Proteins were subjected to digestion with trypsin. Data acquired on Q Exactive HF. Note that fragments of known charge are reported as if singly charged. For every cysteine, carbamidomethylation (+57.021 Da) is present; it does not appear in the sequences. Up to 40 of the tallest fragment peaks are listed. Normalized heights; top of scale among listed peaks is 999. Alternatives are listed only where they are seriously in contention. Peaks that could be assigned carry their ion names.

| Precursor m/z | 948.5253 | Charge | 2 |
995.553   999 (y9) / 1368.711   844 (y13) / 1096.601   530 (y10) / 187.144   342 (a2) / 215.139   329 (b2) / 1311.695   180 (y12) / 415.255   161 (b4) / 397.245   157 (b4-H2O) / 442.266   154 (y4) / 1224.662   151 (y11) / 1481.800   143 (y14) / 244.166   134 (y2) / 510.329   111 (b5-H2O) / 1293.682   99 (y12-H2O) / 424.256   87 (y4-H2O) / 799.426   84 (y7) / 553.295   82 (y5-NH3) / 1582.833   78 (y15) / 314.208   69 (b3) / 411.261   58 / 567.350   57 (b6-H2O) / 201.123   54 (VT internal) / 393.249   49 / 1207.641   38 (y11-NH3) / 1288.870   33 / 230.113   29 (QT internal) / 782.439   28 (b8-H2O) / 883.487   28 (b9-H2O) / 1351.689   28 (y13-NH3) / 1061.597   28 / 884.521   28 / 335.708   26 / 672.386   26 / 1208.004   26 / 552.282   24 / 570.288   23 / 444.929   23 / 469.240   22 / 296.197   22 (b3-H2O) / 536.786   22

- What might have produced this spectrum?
  TLVTLGSQTPVQTQPTPK (99%)

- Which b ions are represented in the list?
  b2, b3 and b4.

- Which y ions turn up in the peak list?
  y2, y4, y7, y9, y10, y11, y12, y13, y14 and y15.